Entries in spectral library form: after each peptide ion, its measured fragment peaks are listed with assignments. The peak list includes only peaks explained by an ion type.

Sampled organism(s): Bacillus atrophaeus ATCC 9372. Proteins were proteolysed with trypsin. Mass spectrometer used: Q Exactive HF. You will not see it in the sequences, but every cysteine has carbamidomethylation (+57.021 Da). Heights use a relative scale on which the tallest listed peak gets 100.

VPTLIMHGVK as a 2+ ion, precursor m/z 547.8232
84.081	36	immonium K-NH3
86.097	100	immonium L/I
104.053	7	immonium M
110.071	15	immonium H
129.102	49	y1-H2O
130.086	17	y1-NH3
147.112	20	y1
169.133	25	a2
171.112	22	int(PT-CO)
181.096	10	int(PT-H2O)
187.143	8	int(TL-CO)
197.127	17	b2
199.107	23	int(PT)
215.138	11	int(TL)
294.181	11	int(PTL-H2O)
303.201	14	y3
312.192	8	int(PTL)
425.238	7	b8^2
440.261	18	y4
440.755	11	y8-H2O^2
498.287	81	y9^2
539.316	6	p-NH3^2
571.299	24	y5
684.386	37	y6
797.468	37	y7
898.519	51	y8
995.578	9	y9
Chance of being right: 99%

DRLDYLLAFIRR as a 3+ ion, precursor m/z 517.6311
120.080	59	immonium F
136.075	37	immonium Y
175.119	58	y1
255.107	20	b2-NH3
331.707	12	y5^2
385.222	8	b3
388.248	14	y6^2
427.274	11	y3-NH3
444.787	9	y7^2
479.288	100	y11^3
500.246	32	b4
511.957	28	p-NH3^3
526.322	55	y8^2
574.344	18	y4-NH3
583.835	30	y9^2
591.370	11	y4
640.377	45	y10^2
645.377	37	y5-NH3
662.409	12	y5
663.307	58	b5
688.884	16	b11^2
776.392	54	b6
889.473	13	b7
960.517	15	b8
Chance of being right: 99%

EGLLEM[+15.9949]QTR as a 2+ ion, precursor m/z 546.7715
84.045	4	immonium E-H2O
86.097	100	immonium L/I
101.071	5	immonium Q
102.055	6	a1
143.118	8	int(GL-CO)
169.061	8	b2-H2O
171.112	7	int(GL)
175.119	13	y1
187.071	19	b2
243.133	6	int(LE)
276.166	7	y2
282.144	3	b3-H2O
300.154	13	b3
395.227	3	b4-H2O
397.195	6	y6^2
404.224	10	y3
487.258	15	y4-CH4SO
551.260	22	y4
616.305	30	y5-CH4SO
662.295	6	y5-H2O
663.278	3	y5-NH3
680.302	42	y5
729.389	18	y6-CH4SO
793.386	19	y6
Chance of being right: 99%